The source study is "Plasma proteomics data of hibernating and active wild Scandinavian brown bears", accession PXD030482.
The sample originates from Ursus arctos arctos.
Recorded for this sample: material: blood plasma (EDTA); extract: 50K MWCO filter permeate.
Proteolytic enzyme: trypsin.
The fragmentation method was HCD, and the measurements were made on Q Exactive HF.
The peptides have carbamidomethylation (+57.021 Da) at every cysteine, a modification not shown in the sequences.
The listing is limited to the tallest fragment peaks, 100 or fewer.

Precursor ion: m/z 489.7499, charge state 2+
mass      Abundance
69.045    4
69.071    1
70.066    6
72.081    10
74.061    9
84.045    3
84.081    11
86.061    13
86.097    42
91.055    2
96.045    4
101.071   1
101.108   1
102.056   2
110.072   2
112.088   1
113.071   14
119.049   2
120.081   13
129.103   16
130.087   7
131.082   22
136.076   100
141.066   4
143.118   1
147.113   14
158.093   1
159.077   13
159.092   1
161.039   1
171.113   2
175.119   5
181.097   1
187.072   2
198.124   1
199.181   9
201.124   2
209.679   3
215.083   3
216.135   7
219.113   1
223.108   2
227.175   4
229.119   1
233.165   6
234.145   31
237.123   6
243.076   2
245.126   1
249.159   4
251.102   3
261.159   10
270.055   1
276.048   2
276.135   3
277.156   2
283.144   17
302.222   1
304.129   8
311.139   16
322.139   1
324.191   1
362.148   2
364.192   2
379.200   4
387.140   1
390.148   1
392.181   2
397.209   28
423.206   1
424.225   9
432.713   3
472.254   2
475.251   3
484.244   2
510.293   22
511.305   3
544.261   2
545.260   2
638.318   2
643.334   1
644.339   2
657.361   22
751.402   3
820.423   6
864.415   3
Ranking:
1. GTYFLYSK (99%)
Modified residues: none
Chemical formula: C48H67N9O13
Mass error: -0.6 ppm
Intensity explained: 74%
Neutral mass: 977.485 Da
Residues the ladder does not order: G1-T2
Ion assignments:
ion	m/z
imm T	74.061
imm K-17	84.081
imm L/I	86.097
imm K	101.108
imm F	120.081
y1-18	129.103
y1-17	130.087
a2	131.082
imm Y	136.076
b2-18	141.066
y1	147.113
b2	159.077
y2-18	216.135
internal YS-28	223.108
internal FL-28	233.165
y2	234.145
internal LY-28	249.159
internal YS	251.102
internal FL	261.159
internal LY	277.156
internal YF-28	283.144
b3-18	304.129
internal YF	311.139
b3	322.139
y3-18	379.200
y3	397.209
internal YFL	424.225
y4	510.293
y5	657.361
y6	820.423